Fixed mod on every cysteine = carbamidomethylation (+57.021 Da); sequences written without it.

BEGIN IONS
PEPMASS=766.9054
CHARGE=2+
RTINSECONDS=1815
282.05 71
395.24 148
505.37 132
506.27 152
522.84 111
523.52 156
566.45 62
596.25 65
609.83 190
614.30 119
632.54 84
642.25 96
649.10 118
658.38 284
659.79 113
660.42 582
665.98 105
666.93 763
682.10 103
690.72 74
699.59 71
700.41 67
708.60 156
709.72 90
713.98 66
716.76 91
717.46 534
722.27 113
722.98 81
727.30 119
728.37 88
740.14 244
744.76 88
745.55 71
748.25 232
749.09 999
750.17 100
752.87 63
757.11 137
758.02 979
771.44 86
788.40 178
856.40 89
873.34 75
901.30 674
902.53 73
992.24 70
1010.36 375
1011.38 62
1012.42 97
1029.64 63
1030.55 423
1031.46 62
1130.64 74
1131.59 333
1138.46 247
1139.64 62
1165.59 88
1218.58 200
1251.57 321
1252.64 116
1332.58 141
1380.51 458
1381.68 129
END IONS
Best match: VTNSTELQHQLEK(+6) - near certain, 99%
PTMs: a heavy SILAC label on K13 | Formula: C58[13C]6H107N19O24 | Calculated mass: 1531.7938 Da | Mass error: +1.6 ppm | Explained intensity: 64% | Backbone bonds with an ion: 12 of 12 | Protein: Early endosome antigen 1 (Eea1, Q8BL66) | Position in protein: 473-485 | Precursor neutral mass: 1531.796 Da | Residues whose order the peaks leave open: none
Fragment annotation: 758.02 -> precursor-H2O(2+); 666.93 -> y11(2+); 901.30 -> y7; 660.42 -> y5; 717.46 -> y12(2+); 1380.51 -> b12; 1030.55 -> y8; 1010.36 -> b9; 1131.59 -> y9; 1251.57 -> b11; 1138.46 -> b10; 1218.58 -> y10; 609.83 -> y10(2+); 788.40 -> y6; 506.27 -> y4-NH3; 395.24 -> y3; 1332.58 -> y11; 1381.68 -> b12+i; 727.30 -> b7-H2O; 614.30 -> b6-H2O; 1252.64 -> b11+i; 642.25 -> y5-H2O; 856.40 -> b8-NH3; 771.44 -> y6-NH3; 873.34 -> b8; 690.72 -> b12(2+); 282.05 -> y2; 1139.64 -> b10+i; 1031.46 -> y8+i; 566.45 -> y9(2+); 1011.38 -> b9+i

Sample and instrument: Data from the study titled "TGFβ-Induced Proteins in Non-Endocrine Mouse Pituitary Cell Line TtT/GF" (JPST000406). The sample was taken from Mus musculus. The digestion used trypsin. For these measurements the instrument was LTQ Orbitrap. The fragment scans are low resolution (about ±0.5 m/z).